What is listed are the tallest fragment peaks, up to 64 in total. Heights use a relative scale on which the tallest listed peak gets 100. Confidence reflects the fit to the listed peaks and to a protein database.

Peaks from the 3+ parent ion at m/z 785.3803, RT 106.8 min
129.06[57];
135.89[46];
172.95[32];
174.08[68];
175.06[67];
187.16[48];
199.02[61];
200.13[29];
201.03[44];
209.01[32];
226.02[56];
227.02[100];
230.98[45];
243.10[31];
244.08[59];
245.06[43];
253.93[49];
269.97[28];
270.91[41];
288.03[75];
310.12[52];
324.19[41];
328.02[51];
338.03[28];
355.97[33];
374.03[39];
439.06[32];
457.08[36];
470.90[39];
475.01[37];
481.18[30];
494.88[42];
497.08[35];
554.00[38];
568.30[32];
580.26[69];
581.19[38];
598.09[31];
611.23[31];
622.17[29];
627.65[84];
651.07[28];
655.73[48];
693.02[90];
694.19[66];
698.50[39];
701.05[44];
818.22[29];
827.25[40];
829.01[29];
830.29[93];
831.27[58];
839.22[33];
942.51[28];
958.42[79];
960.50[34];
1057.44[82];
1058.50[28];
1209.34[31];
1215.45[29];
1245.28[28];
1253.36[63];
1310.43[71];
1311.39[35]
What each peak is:
y2	288.03
y4	580.26
y5	693.02
y6	830.29
y7	958.42
y8	1057.44
y10(2+)	627.65
y11	1310.43
y11(2+)	655.73
y14(2+)	827.25
y16(2+)	942.51
b2	244.08
b7	829.01
b13(2+)	698.50
y2-18	269.97
y14-18(2+)	818.22
immonium Y	135.89
y6+i	831.27
y8+i	1058.50
y11+i	1311.39
ID: ENPETEEDVGPVVQHIYELR picked at isotope +1
Confidence: 0.70
Alternatives: EN[Deamidated]PETEEDVGPVVQHIYELR, 0.15; something unlisted, 0.15
The 1 Da shift has two readings: isotope or deamidation.
Precursor neutral mass: 2353.119 Da (M+1 peak)

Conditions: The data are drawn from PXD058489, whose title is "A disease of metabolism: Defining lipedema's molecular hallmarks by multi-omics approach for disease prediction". Source organism: Homo sapiens. Conditions of this sample: run type: fraction series; material: subcutaneous adipose tissue; fraction: gel slice 1. Digest: trypsin. The instrument was Orbitrap Fusion Lumos. Fragment masses are of low resolution, good to about 0.5 m/z.